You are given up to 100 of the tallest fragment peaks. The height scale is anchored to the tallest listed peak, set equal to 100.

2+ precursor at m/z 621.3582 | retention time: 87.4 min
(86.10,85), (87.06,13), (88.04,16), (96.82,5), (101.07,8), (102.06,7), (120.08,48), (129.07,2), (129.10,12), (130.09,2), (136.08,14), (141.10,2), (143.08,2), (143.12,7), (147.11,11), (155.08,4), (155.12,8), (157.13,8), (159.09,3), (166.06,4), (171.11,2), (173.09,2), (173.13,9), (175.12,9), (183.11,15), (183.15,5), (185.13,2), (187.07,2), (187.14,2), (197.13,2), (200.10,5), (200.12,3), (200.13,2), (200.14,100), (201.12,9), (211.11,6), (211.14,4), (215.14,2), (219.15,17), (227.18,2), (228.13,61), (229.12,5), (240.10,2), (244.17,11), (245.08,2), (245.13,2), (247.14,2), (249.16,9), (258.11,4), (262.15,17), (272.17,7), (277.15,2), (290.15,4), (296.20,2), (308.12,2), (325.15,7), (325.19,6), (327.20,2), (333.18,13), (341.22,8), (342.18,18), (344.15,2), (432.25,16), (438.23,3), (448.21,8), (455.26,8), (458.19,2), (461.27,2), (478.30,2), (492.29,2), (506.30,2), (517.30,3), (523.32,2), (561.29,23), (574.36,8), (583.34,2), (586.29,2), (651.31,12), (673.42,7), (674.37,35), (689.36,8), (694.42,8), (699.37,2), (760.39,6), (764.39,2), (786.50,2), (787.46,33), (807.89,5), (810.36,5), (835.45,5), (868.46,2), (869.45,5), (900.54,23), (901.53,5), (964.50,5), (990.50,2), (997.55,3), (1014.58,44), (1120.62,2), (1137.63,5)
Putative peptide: NLNLLLEVGEK
Est. probability: 99%
Alternatives: -
Modifications: none; Formula: C55H96N14O18; Monoisotopic mass: 1240.7027 Da; Error: -0.7 ppm; Matched intensity: 57%; Bonds covered: 8 of 10; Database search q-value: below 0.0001; Source protein: Probable ATP-binding protein YbiT (ybiT, P0A9U5); Protein's organism: Escherichia coli; Precursor neutral mass: 1240.702 Da
Assigned peaks: y1 +K at 147.11; y3 +GE at 333.18; y4 +V at 432.25; y5 +E at 561.29; y6 +L at 674.37; y7 +L at 787.46; y8 +L at 900.54; y9 +N at 1014.58; b2 +NL at 228.13; b3 +N at 342.18; b4 +L at 455.26; y1-18 at 129.10; y1-17 at 130.09; y9-17 at 997.55; b2-17 at 211.11; b3-17 at 325.15; b4-17 at 438.23; a1 at 87.06; a2 at 200.14; GE internal at 187.07; EV-28 internal at 201.12; LL internal at 227.18; EV internal at 229.12; LNL internal at 341.22; immonium L/I at 86.10; immonium E at 102.06
Likely co-fragmented peptide: DDLNLVLATAAK, charge 2, m/z 622.35; its peaks: b3 at 344.15; b4 at 458.19; y5 at 461.27; y6 at 574.36; y7 at 673.42

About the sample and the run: Sample from Escherichia coli. Proteins were proteolysed with trypsin. Fragment spectra were generated by HCD and measured on Q Exactive Plus.